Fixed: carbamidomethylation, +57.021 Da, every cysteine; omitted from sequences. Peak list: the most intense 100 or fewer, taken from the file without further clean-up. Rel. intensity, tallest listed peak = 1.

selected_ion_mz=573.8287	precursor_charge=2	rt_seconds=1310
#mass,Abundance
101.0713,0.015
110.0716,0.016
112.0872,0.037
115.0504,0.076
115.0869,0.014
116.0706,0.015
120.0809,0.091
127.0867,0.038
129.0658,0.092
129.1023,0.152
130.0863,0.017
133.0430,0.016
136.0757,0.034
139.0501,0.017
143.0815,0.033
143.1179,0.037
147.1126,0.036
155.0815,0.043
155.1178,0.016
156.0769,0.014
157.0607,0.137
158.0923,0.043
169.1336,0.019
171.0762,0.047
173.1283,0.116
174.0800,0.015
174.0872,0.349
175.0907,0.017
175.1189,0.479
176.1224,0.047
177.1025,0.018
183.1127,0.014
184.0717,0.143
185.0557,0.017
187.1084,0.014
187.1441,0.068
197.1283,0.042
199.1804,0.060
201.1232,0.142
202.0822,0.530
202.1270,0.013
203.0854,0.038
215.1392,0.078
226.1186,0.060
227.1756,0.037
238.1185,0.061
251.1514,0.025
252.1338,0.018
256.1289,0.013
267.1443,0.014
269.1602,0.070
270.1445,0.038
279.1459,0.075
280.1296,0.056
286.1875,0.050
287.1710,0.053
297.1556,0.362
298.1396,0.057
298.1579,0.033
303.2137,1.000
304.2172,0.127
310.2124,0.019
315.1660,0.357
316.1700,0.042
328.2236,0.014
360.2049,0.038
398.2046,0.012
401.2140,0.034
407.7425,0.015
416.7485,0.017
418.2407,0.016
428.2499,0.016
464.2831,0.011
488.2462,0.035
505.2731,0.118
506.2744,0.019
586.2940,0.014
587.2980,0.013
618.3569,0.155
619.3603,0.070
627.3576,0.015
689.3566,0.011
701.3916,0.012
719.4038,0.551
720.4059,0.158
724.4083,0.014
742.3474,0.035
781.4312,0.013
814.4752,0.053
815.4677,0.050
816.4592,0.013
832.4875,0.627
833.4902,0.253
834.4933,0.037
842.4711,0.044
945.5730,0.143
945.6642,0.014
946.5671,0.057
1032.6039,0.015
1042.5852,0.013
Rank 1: NSILTLSDKR
Estimated confidence: confident, 99%
Modified residues: none; Share of listed intensity explained: 80%; Cleavages seen: 9 of 9
Matched peaks: 175.1189 y1+, 303.2137 y2+, 418.2407 y3+, 505.2731 y4+, 618.3569 y5+, 719.4038 y6+, 360.2049 y6++, 832.4875 y7+, 416.7485 y7++, 945.5730 y8+, 1032.6039 y9+, 202.0822 b2+, 315.1660 b3+, 428.2499 b4+, 158.0923 y1-NH3+, 286.1875 y2-NH3+, 401.2140 y3-NH3+, 488.2462 y4-NH3+, 701.3916 y6-H2O+, 814.4752 y7-H2O+, 815.4677 y7-NH3+, 407.7425 y7-H2O++, 464.2831 y8-H2O++, 184.0717 b2-H2O+, 185.0557 b2-NH3+, 297.1556 b3-H2O+, 298.1396 b3-NH3+, 174.0872 a2+, 287.1710 a3+, 173.1283 internal SI-CO, 183.1127 internal SI-H2O, 187.1441 internal LT-CO, 197.1283 internal LT-H2O, 199.1804 internal IL-CO, 201.1232 internal SI, 215.1392 internal LT, 227.1756 internal IL, 310.2124 internal ILT-H2O, 328.2236 internal ILT, 112.0872 imm(R-NH3), 175.0907 a2+ iso1, 176.1224 y1+ iso1, 202.1270 internal SI iso1, 203.0854 b2+ iso1, 298.1579 b3-H2O+ iso1, 304.2172 y2+ iso1, 316.1700 b3+ iso1, 506.2744 y4+ iso1, 619.3603 y5+ iso1, 720.4059 y6+ iso1, 833.4902 y7+ iso1, 834.4933 y7+ iso2

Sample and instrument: Proteins were subjected to digestion with trypsin. The spectra were recorded on Q Exactive.